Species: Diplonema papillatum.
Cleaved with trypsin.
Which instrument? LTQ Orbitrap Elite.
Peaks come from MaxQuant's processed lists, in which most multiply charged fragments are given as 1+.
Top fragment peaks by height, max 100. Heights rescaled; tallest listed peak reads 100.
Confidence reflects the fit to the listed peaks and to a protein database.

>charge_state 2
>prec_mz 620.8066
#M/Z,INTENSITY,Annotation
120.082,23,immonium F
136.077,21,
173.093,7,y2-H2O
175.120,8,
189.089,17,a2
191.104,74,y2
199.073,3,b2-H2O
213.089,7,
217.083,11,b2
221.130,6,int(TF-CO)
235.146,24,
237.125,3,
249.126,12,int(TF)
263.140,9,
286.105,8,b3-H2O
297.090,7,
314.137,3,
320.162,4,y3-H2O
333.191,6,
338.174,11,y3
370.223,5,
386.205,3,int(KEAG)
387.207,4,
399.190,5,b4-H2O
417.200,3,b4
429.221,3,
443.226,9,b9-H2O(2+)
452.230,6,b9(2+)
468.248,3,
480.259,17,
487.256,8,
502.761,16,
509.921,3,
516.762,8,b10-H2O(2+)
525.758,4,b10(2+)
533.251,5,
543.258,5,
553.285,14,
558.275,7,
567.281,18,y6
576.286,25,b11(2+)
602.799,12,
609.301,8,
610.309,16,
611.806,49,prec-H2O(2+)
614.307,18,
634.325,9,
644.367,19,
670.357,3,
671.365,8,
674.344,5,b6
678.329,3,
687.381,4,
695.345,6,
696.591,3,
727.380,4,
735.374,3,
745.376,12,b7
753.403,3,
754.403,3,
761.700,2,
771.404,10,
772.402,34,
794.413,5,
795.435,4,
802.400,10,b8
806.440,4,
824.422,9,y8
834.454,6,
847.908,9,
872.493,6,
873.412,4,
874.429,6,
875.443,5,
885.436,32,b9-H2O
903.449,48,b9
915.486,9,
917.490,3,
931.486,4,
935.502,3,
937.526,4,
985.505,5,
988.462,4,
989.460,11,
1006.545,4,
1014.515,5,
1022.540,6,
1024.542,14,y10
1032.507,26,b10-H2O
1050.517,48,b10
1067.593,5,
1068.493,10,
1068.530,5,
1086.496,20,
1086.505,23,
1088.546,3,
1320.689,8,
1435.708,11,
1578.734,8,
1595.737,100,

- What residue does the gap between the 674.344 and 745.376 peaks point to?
  Difference 71.032, in line with alanine (A) (residue mass 71.037).

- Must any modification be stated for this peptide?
  No modification to report.

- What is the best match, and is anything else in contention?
  DTSLKEAGTFTA
Reliability: very high

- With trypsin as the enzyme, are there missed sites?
  1 found, after K5.

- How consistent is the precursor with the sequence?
  Calc. m/z 620.8064, error +0.3 ppm.

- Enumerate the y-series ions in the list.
  y2, y3, y6, y8 and y10.

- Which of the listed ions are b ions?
  b2, b4, b6, b7, b8, b9, b10 and b11.